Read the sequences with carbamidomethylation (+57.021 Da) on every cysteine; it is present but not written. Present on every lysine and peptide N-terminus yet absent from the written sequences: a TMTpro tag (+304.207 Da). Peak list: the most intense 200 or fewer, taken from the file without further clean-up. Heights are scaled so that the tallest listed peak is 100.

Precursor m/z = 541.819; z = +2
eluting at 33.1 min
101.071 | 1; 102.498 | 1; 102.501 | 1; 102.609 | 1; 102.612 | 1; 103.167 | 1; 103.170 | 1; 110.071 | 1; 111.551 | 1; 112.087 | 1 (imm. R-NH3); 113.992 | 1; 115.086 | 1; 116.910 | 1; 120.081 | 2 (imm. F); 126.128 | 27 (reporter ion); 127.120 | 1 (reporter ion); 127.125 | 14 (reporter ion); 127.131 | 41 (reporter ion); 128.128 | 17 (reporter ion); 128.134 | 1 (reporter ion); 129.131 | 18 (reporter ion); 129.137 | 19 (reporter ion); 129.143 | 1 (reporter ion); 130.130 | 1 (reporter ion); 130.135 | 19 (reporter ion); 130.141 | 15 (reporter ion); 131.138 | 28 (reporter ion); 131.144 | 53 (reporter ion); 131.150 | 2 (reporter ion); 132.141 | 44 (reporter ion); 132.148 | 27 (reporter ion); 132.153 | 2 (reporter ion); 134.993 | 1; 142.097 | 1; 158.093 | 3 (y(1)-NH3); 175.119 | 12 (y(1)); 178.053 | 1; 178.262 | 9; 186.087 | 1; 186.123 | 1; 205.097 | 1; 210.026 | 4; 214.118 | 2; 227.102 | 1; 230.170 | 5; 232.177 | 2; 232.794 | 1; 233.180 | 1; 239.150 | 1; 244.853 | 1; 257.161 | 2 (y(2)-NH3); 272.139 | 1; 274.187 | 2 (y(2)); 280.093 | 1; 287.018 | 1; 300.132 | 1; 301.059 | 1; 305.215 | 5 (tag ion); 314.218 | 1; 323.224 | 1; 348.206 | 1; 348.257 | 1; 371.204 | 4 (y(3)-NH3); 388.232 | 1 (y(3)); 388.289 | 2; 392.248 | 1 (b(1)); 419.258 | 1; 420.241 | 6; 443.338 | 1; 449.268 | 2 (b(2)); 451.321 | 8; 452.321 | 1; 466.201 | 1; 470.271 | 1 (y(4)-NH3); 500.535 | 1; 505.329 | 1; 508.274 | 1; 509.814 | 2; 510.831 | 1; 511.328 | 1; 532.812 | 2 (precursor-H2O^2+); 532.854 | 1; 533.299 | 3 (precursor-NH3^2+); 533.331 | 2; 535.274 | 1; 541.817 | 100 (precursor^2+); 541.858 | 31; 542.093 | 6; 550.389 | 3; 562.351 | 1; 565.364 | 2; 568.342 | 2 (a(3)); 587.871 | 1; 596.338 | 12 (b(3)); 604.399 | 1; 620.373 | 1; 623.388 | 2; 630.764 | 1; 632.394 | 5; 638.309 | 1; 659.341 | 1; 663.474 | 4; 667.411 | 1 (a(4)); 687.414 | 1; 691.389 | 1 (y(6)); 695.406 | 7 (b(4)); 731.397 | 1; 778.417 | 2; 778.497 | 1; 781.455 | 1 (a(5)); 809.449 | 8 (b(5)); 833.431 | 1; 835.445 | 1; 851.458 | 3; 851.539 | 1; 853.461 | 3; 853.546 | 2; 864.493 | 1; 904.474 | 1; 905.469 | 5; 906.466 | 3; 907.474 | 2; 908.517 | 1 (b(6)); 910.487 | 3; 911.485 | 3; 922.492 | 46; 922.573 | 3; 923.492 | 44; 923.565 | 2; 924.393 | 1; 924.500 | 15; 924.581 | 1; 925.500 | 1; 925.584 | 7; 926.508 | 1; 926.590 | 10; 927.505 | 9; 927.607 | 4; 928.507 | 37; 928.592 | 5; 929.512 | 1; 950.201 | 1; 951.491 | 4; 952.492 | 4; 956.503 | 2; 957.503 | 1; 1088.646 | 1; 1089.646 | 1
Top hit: SGFVNVR - 99%
Chemical formula: C42[13C]7H80N12[15N]2O13
Matched intensity: 58%
Bonds covered: 6 of 6
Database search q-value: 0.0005
Precursor neutral mass: 1081.623 Da
Residues whose order the peaks leave open: none

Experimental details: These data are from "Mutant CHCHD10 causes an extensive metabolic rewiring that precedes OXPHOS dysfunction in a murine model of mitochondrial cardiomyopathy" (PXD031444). Biological source: Mus musculus. Recorded for this sample: material: heart. Digestion of the proteins employed trypsin. MS/MS on Orbitrap Fusion Lumos, fragmentation by HCD.